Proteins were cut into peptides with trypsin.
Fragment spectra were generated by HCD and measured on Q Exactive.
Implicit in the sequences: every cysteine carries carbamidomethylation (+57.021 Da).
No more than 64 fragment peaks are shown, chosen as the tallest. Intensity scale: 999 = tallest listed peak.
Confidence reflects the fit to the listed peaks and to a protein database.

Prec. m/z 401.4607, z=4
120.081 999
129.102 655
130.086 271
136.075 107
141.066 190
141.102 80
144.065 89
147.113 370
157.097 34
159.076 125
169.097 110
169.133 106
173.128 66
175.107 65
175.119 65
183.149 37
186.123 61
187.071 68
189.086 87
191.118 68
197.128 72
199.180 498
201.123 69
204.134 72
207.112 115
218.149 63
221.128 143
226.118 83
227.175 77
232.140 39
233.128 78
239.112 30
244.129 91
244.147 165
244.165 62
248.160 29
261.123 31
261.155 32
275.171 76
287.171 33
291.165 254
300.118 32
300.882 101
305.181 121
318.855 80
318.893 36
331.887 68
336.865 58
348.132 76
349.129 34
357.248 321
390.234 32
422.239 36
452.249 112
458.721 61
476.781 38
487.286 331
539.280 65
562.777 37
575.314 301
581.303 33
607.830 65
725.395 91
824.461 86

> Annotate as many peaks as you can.
147.113 is y1, 204.134 is y2, 291.165 is y3, 390.234 is y4, 487.286 is y5, 244.147 is y5^2, 725.395 is y7, 824.461 is y8, 476.781 is y9^2, 607.830 is y11^2, 187.071 is b2, 129.102 is y1-18, 130.086 is y1-17, 186.123 is y2-18, 159.076 is a2, 226.118 is int. VSG-18, 244.129 is int. VSG, 120.081 is immonium F

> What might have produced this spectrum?
ADTTFDKVTHPVSGK
Match confidence: confident

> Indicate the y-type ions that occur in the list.
y1, y2, y3, y4, y5, y7, y8, y9 and y11.

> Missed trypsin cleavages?
Cleavage did not occur after K7; the total is 1.

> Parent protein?
GPI ethanolamine phosphate transferase 1 (MCD4, P36051), residues 61 to 75.

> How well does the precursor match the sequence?
The mass error is +5.5 ppm, as the calculated m/z is 401.4585.